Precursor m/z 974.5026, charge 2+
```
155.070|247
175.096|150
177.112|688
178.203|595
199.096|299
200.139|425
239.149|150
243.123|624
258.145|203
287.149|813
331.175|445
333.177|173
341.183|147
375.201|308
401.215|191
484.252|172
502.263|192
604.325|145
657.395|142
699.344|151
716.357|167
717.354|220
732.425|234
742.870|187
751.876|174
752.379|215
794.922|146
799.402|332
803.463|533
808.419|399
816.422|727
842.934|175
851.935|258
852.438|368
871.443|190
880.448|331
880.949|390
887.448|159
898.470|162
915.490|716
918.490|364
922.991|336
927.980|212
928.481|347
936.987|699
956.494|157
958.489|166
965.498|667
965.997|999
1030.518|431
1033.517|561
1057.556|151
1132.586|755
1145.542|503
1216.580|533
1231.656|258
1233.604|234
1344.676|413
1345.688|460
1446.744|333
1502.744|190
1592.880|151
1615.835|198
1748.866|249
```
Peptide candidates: {"AKSNTTNVVDDAKSALSGLG": "high"}
Modifications: none | Calculated mass: 1946.9909 Da | Precursor error: -0.1 ppm | Share of listed intensity explained: 72% | Cleavages seen: 17 of 19 | Organism: Physcomitrium patens | Measured neutral mass: 1946.991 Da
Peak labels:
```
155.070|247 n/a
175.096|150 n/a
177.112|688 n/a
178.203|595 n/a
199.096|299 n/a
200.139|425 b2
239.149|150 n/a
243.123|624 n/a
258.145|203 int LSG
287.149|813 n/a
331.175|445 n/a
333.177|173 y4
341.183|147 n/a
375.201|308 n/a
401.215|191 b4
484.252|172 b5-H2O
502.263|192 b5
604.325|145 y7
657.395|142 n/a
699.344|151 b7-H2O
716.357|167 b14^2
717.354|220 b7
732.425|234 y8
742.870|187 b15-H2O^2
751.876|174 b15^2
752.379|215 b15^2 iso1
794.922|146 n/a
799.402|332 b8-NH3
803.463|533 y9
808.419|399 b16^2
816.422|727 b8
842.934|175 b17-H2O^2
851.935|258 b17^2
852.438|368 b17^2 iso1
871.443|190 b18-H2O^2
880.448|331 b18^2
880.949|390 b18^2 iso1
887.448|159 n/a
898.470|162 b9-NH3
915.490|716 b9
918.490|364 y10
922.991|336 n/a
927.980|212 b19-H2O^2
928.481|347 b19-NH3^2
936.987|699 b19^2
956.494|157 n/a
958.489|166 n/a
965.498|667 p-H2O^2
965.997|999 p-NH3^2
1030.518|431 b10
1033.517|561 y11
1057.556|151 n/a
1132.586|755 y12
1145.542|503 b11
1216.580|533 b12
1231.656|258 y13
1233.604|234 n/a
1344.676|413 b13
1345.688|460 y14
1446.744|333 y15
1502.744|190 b15
1592.880|151 n/a
1615.835|198 b16
1748.866|249 y18
```

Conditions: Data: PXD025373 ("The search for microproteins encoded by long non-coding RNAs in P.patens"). Taxonomy: Physcomitrium patens. Endogenous peptide extraction as described previously; LC-MS/MS on a Q Exactive HF. Which protease was used? None; the peptides were measured undigested. For these measurements the instrument was Q Exactive HF and fragmentation was done by HCD.